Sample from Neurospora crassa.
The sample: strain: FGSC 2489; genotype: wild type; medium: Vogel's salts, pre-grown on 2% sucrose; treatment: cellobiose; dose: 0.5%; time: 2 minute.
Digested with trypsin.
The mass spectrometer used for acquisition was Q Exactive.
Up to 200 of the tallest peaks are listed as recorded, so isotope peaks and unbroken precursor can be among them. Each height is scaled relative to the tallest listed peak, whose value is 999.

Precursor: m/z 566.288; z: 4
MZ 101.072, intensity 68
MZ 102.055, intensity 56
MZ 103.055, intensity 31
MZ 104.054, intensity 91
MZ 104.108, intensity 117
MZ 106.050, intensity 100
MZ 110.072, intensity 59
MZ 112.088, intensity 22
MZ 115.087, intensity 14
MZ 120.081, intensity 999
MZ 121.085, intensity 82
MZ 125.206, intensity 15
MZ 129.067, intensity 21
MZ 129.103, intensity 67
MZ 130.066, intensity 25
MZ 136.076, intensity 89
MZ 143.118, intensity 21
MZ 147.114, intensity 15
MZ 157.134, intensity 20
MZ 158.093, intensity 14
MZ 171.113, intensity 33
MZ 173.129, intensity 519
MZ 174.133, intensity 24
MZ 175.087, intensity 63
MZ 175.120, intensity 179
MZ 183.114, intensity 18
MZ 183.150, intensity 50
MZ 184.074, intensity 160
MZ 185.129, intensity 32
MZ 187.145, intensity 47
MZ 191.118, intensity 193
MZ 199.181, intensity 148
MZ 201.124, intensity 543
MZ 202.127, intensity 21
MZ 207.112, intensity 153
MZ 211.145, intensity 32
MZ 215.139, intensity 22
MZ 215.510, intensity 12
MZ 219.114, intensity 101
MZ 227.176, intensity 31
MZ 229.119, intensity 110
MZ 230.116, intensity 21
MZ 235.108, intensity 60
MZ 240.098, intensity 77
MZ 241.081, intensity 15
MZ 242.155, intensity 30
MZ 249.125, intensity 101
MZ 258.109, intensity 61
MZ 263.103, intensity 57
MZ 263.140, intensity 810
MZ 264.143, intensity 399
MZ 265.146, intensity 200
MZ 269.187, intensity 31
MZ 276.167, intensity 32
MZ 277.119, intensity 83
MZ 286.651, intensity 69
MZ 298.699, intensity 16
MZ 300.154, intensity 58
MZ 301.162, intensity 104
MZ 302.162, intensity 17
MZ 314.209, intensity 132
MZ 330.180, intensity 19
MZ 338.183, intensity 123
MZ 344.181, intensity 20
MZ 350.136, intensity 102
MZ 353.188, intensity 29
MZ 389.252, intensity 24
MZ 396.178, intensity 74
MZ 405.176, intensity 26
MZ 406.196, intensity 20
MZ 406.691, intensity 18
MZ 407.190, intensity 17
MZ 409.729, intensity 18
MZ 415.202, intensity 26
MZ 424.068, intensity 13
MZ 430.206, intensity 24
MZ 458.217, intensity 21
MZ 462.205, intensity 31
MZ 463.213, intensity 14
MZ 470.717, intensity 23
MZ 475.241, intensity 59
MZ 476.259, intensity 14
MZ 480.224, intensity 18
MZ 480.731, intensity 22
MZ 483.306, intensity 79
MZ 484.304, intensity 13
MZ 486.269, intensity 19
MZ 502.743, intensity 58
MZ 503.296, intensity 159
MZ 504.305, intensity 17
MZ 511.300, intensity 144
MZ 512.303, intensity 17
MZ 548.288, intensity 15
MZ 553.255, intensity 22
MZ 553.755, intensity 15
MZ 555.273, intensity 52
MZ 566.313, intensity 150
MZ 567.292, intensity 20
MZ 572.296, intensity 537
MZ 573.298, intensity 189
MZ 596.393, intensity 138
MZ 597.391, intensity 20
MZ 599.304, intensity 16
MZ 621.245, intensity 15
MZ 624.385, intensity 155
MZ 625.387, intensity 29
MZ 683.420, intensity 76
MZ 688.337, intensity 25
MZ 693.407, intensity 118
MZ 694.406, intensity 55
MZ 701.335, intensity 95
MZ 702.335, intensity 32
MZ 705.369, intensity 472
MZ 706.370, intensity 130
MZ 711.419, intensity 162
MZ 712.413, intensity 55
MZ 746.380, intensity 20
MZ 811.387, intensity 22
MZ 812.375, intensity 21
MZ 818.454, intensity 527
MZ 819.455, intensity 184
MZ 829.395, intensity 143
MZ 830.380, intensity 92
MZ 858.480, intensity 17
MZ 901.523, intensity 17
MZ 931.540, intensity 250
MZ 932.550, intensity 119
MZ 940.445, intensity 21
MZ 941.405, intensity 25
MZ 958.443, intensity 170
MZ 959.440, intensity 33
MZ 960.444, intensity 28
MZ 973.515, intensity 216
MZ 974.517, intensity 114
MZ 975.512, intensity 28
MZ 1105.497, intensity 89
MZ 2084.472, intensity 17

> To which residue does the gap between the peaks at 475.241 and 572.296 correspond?
The match is proline (P): gap 97.055, residue mass 97.053.

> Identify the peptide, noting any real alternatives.
GSRPLLSFDLAFEQEPHYR (0.99)

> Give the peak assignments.
101.072: immonium Q, 102.055: immonium E, 110.072: immonium H, 112.088: immonium R-NH3, 120.081: immonium F, 121.085: immonium F isotope, 136.076: immonium Y, 158.093: y1-NH3, 175.120: y1, 286.651: y4^2+, 300.154: int(DLA), 301.162: b3, 302.162: b3 isotope, 314.209: int(LLS), 338.183: y2, 350.136: int(SFD), 405.176: int(FEQ), 406.196: y6-H2O^2+, 406.691: y6-NH3^2+, 407.190: y6-NH3^2+ isotope, 415.202: y6^2+, 458.217: y3-NH3, 470.717: y7-H2O^2+, 475.241: y3, 483.306: a5, 511.300: b5, 512.303: b5 isotope, 553.255: y8^2+, 553.755: y8^2+ isotope, 555.273: y4-NH3, 572.296: y4, 573.298: y4 isotope, 596.393: a6, 597.391: a6 isotope, 624.385: b6, 625.387: b6 isotope, 683.420: a7, 693.407: b7-H2O, 694.406: b7-H2O isotope, 701.335: y5, 702.335: y5 isotope, 711.419: b7, 811.387: y6-H2O, 812.375: y6-NH3, 829.395: y6, 858.480: b8, 941.405: y7-NH3, 958.443: y7, 959.440: y7 isotope, 960.444: y7 2nd isotope, 973.515: b9, 974.517: b9 isotope, 975.512: b9 2nd isotope, 1105.497: y8

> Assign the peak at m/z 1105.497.
The ion y8 accounts for m/z 1105.497: the last 8 residues (FEQEPHYR), charge 1+.

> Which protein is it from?
Ribosome biogenesis protein BRX1 (NCU01524, Q1K5J6), residues 137 to 155.